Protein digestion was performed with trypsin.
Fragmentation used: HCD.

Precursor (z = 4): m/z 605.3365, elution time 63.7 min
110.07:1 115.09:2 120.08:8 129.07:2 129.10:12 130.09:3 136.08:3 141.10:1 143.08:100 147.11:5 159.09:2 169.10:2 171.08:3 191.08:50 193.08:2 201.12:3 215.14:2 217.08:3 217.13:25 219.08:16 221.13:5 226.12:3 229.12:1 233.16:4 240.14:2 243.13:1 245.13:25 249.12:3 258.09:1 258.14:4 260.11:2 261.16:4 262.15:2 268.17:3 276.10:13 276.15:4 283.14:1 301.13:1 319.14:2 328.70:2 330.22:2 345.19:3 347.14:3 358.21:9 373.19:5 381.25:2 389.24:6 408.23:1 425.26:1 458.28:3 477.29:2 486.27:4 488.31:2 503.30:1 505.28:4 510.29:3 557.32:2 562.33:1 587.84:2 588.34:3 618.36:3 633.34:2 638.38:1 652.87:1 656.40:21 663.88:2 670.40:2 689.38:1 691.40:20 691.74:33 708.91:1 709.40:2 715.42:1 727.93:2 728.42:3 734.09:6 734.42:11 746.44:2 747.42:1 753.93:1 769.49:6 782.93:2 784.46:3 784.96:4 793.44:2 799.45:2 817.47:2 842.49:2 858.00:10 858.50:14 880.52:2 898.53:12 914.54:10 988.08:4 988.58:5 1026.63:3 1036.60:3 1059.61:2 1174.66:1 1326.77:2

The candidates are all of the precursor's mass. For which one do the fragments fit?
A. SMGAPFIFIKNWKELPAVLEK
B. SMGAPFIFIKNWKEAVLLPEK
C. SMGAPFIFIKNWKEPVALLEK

Option: A; peptide: SMGAPFIFIKNWKELPAVLEK. Matches (b and y ions) = 21 for A, 18 for B and 19 for C.

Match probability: 99%
What each peak is:
m/z 120.08: imm(F)
m/z 129.10: y1-H2O+
m/z 130.09: y1-NH3+
m/z 147.11: y1+
m/z 159.09: imm(W)
m/z 191.08: a2+
m/z 219.08: b2+
m/z 226.12: internal-GAP
m/z 258.09: b3-H2O+
m/z 258.14: y2-H2O+
m/z 260.11: internal-MGA
m/z 268.17: internal-PAV
m/z 276.10: b3+
m/z 276.15: y2+
m/z 319.14: a4+
m/z 328.70: y6++
m/z 347.14: b4+
m/z 358.21: internal-PFI
m/z 373.19: internal-GAPF
m/z 381.25: internal-LPAV
m/z 389.24: y3+
m/z 408.23: internal-FIF
m/z 488.31: y4+
m/z 503.30: internal-FIKN
m/z 505.28: internal-PFIF
m/z 510.29: internal-PAVLE
m/z 557.32: internal-KNWK
m/z 618.36: internal-PFIFI
m/z 638.38: y6-H2O+
m/z 656.40: y6+
m/z 663.88: y11++
m/z 691.40: y17+++
m/z 691.74: y17+++ isotope
m/z 727.93: y12++
m/z 728.42: y12++ isotope
m/z 734.09: y19+++
m/z 734.42: y19+++ isotope
m/z 769.49: y7+
m/z 784.46: y13++
m/z 784.96: y13++ isotope
m/z 858.00: y14++
m/z 858.50: y14++ isotope
m/z 880.52: y8-H2O+
m/z 898.53: y8+
m/z 914.54: y15++
m/z 988.08: y16++
m/z 988.58: y16++ isotope
m/z 1026.63: y9+
m/z 1036.60: y17++